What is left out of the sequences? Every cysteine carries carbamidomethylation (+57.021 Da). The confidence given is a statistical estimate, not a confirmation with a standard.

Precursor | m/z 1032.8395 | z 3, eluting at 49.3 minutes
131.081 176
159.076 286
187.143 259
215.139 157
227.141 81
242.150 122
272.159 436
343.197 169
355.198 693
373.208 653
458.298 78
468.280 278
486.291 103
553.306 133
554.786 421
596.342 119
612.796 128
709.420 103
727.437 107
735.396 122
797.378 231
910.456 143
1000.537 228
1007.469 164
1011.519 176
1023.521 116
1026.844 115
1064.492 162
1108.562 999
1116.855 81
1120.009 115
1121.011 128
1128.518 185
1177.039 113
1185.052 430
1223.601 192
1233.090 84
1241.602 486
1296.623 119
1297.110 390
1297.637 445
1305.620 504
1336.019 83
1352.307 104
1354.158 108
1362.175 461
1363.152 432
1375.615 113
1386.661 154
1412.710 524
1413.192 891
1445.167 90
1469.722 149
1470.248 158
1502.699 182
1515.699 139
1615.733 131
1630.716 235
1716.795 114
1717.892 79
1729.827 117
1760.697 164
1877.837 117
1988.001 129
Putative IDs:
1) SALTIQLIQNHFVDEYDPTIEDSYRK via the M+1 peak [highly likely]
Formula: C138H211N35O46
Calculated mass: 3094.5247 Da
Share of listed intensity explained: 70%
Bonds covered: 18 of 25
Matched peaks: a2 at 131.081, b2 at 159.076, int. LT-CO at 187.143, int. LT at 215.139, int. IQ at 242.150, b3 at 272.159, int. TIQ at 343.197, b4-H2O at 355.198, b4 at 373.208, a5 at 458.298, b5-H2O at 468.280, b5 at 486.291, y4 at 553.306, y9++ at 554.786, b6-H2O at 596.342, b7-H2O at 709.420, b7 at 727.437, y6 at 797.378, y7 at 910.456, y16++ at 1007.469, y8 at 1011.519, precursor-NH3+++ at 1026.844, y17++ at 1064.492, y9 at 1108.562, y18-NH3++ at 1120.009, y18++ at 1128.518, y19++ at 1185.052, y10 at 1223.601, y20-NH3++ at 1233.090, y20++ at 1241.602, y21-H2O++ at 1296.623, y21-NH3++ at 1297.110, y21++ at 1305.620, y22++ at 1362.175, y11 at 1386.661, y23++ at 1412.710, y12 at 1515.699, y13 at 1630.716, b17 at 1988.001

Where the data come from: Sample source (organism): Homo sapiens. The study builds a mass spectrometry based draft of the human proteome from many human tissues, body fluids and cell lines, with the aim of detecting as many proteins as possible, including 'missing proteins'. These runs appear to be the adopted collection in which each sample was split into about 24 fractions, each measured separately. The protease used was trypsin. Fragmentation technique: HCD.